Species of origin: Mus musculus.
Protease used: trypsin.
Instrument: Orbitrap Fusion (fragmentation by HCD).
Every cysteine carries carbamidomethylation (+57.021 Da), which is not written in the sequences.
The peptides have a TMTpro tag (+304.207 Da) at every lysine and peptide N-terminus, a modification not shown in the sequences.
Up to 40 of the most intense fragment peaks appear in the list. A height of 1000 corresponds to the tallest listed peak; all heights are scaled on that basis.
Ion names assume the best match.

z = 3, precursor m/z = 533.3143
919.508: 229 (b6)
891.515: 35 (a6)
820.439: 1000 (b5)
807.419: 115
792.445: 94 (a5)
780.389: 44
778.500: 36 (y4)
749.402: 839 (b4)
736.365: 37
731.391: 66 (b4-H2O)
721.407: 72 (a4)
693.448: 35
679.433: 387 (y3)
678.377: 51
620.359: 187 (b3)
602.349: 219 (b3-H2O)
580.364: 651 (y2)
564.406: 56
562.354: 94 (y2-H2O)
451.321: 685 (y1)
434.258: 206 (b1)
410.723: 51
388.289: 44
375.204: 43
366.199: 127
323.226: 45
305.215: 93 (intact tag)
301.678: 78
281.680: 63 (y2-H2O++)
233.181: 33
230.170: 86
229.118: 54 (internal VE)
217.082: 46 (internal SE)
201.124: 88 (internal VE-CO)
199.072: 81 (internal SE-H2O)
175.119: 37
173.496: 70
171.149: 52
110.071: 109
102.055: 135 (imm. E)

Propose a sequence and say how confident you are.
EVSEAVVEK (secure)

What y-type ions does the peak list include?
y1, y2, y3 and y4.